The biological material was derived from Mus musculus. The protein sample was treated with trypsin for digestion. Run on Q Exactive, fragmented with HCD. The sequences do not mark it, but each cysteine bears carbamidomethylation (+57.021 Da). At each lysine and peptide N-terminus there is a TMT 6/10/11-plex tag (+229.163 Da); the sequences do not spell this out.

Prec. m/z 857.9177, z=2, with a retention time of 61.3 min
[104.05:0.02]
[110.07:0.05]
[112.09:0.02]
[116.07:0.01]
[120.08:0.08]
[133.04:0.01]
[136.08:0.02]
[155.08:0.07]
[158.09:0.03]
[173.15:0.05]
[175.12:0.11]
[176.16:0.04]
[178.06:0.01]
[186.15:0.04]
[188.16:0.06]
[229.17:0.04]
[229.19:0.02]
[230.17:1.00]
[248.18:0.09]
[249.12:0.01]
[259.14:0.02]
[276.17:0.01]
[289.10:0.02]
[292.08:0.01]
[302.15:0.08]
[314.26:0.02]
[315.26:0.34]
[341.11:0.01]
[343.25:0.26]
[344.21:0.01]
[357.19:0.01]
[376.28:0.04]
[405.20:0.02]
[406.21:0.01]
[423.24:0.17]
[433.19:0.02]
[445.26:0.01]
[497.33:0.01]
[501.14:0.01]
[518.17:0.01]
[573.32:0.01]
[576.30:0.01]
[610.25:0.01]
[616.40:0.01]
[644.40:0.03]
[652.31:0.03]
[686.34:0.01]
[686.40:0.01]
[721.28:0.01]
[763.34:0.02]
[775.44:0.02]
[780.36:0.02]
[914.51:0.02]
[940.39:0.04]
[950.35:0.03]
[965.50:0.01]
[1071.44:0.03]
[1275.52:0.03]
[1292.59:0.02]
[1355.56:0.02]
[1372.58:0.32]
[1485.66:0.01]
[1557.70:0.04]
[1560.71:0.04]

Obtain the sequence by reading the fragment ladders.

The uncharged mass of the precursor at m/z 857.9177 (2+) is 1713.821 Da.

With water plus a proton (19.018) as the starting point, the y ladder from the C-terminus reads:
y1 175.12: +156.10 = R
y2 276.17: +101.05 = T
y3 423.24: +147.07 = F
y? 652.31: +229.07 = a gap that could be D + N
y? 780.36: +128.05 = Q
y? 940.39: +160.03 = C(+57.02)
y? 1071.44: +131.05 = M
y? 1275.52: +204.08 = a gap that could be F + G
y? 1372.58: +97.06 = P
From the last y ion to the whole peptide (MH+): 342.25 = L/I with the terminal +229.16

The b ladder begins at 1.007 (a proton) and is read from the N-terminus:
b1 343.25: +342.24 = L/I with the terminal +229.16
b3 497.33: +154.08 = a gap that could be G + P
b4 644.40: +147.07 = F
b5 775.44: +131.04 = M
b? 1292.59: +517.15 = a gap that this step does not resolve
Remaining mass between the last b ion and MH+ - H2O: 404.23 = a gap that this step does not resolve

The complement of y 1275.52 lies 57.01 from b 497.33: G

Putting the steps together: LPGFMCQ(229.07 Da)FTR. This is not a full sequence. L = Leu or Ile.

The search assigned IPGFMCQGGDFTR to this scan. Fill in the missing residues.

229.07 = GGD (calculated 229.070)
Peptide mass: 1713.817 Da (calculated).

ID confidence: 0.99
Labelled peaks: 104.05 imm. M; 112.09 imm. R-NH3; 120.08 imm. F; 133.04 imm. C(cam); 155.08 internal-PG; 158.09 y1-NH3; 175.12 y1; 230.17 tag ion; 249.12 internal-FT; 259.14 y2-NH3; 276.17 y2; 289.10 internal-CQ; 292.08 internal-MC; 302.15 internal-PGF; 315.26 a1; 343.25 b1; 406.21 y3-NH3; 423.24 y3; 433.19 internal-PGFM; 497.33 b3; 616.40 a4; 644.40 b4; 652.31 y6; 721.28 internal-PGFMCQ; 763.34 y7-NH3; 775.44 b5; 780.36 y7; 940.39 y8; 1071.44 y9; 1275.52 y11; 1292.59 b10; 1355.56 y12-NH3; 1372.58 y12